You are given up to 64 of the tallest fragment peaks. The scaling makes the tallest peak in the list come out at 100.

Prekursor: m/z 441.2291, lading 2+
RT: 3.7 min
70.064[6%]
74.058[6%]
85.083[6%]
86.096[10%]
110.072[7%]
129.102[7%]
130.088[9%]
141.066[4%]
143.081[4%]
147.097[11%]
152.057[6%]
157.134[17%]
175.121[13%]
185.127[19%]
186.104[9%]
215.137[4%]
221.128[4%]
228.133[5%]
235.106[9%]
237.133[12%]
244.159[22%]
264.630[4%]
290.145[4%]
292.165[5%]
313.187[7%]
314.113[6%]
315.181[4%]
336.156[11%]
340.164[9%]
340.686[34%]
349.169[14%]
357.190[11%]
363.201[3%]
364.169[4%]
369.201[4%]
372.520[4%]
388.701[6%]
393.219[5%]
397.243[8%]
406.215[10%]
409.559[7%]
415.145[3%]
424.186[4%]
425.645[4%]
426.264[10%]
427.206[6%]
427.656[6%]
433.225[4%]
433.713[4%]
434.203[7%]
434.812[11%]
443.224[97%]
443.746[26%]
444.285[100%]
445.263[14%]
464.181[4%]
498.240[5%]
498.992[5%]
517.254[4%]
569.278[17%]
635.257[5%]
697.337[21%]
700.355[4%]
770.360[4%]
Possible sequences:
1. AIQAAHDR - 99%
Calculated mass: 880.4515 Da
Share of listed intensity explained: 21%
Backbone bonds with an ion: 6 of 7
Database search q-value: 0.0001
Protein: Pyrroline-5-carboxylate reductase (proC, G4SUL1)
Organism: Methylotuvimicrobium alcaliphilum
Order not fixed by the main ion series: A1-I2
Fragment ions: y1 at 175.121, y2 at 290.145, y3 at 427.206, y4 at 498.240, y5 at 569.278, y6 at 697.337, y6++ at 349.169, b2 at 185.127, b3 at 313.187, y6-H2O++ at 340.164, a2 at 157.134, immonium L/I at 86.096, immonium H at 110.072

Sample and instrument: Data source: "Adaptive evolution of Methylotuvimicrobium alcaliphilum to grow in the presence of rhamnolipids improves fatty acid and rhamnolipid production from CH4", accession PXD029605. Sample origin: Methylotuvimicrobium alcaliphilum 20Z. The sample: material: cells; medium: Pi medium with methane. The sample was digested using trypsin. The instrument in this experiment was 6550 iFunnel Q-TOF LC/MS.